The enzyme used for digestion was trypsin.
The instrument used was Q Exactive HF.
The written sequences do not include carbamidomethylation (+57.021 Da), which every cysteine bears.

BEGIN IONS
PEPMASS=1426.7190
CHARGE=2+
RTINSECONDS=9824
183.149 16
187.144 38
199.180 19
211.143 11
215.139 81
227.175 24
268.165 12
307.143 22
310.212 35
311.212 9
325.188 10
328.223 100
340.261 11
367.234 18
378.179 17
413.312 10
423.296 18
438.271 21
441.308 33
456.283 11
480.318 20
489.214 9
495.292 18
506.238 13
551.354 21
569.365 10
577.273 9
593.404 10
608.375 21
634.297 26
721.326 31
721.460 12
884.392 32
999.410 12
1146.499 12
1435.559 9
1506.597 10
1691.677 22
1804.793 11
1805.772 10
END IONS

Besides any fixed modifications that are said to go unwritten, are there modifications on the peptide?
No, there is none to report.

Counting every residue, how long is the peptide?
Its length is 27 residues.

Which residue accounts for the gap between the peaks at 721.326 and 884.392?
With a residue mass of 163.063, tyrosine (Y) matches the gap of 163.066.

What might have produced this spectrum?
TILILGAGPIVIGQACEFDYSGAQACK
Confidence: 99%
Other candidates: none

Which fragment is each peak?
{"y2": 307.143, "y3": 378.179, "y4": 506.238, "y5": 577.273, "y6": 634.297, "y7": 721.326, "y8": 884.392, "y9": 999.410, "y12": 1435.559, "y13": 1506.597, "y15": 1691.677, "b2": 215.139, "b3": 328.223, "b4": 441.308, "y4-NH3": 489.214, "b3-H2O": 310.212, "b4-H2O": 423.296, "b6-H2O": 593.404, "b8-H2O": 721.460, "a2": 187.144, "a4": 413.312, "int(PI-CO)": 183.149, "int(IL-CO)": 199.180, "int(PI)": 211.143, "int(IL)": 227.175, "int(GPI)": 268.165, "int(ILI)": 340.261, "int(GPIV)": 367.234, "int(PIVIG)": 480.318, "int(PIVIGQ)": 608.375}

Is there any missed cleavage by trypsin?
There are none.

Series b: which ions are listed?
b2, b3 and b4.

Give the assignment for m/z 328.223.
mz=328.223; ion=b3; description=the first 3 residues (TIL), charge 1+